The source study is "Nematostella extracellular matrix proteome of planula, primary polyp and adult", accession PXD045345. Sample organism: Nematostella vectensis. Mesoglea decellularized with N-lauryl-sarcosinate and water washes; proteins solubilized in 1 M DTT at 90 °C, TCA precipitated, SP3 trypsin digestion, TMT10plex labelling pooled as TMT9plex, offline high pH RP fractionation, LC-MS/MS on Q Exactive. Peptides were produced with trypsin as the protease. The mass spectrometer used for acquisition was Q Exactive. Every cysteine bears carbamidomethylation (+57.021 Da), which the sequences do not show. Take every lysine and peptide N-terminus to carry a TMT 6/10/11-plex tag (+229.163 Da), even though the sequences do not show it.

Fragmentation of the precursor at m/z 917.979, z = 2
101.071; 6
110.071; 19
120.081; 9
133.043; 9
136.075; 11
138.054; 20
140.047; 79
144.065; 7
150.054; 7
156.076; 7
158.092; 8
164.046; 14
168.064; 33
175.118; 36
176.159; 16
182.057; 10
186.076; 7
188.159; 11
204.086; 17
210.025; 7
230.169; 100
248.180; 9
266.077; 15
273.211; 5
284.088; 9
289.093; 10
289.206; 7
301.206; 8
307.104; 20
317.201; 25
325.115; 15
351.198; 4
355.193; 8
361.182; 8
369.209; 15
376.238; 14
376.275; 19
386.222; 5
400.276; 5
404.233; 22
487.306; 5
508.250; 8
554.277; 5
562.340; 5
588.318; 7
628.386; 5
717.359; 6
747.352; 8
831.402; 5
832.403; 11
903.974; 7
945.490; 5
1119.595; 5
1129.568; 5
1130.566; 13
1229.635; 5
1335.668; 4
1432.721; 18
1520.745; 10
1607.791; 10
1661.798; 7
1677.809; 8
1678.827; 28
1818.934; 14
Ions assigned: 175.118: y1 +R, 361.182: y3 +GE, 508.250: y4 +F, 317.201: b1 +S, 404.233: b2 +S, 588.318: b4 +PS, 717.359: b5 +E, 831.402: b6 +N, 1129.568: b9 +LGQ, 158.092: y1-NH3, 1229.635: y11-H2O, 386.222: b2-H2O, 289.206: a1, 376.238: a2, 101.071: imm Q, 120.081: imm F, 230.169: whole tag
Likeliest peptide: SSPSENLGQVVFGER
ID confidence: near certain, 99%
Modifications: only the fixed ones
Molecular formula: C76[13C]4H128N21[15N]O27
Calculated mass: 1833.9424 Da
Matched intensity: 32%
Cleavages seen: 9 of 14
Protein match: Transmembrane 9 superfamily member (NEMVEDRAFT_v1g235286, A7SD51)
Protein positions: 81-95
Protein's organism: Nematostella vectensis
Neutral mass: 1833.943 Da
Residues the ladder does not order: P3-S4, L7-Q9, G13-E14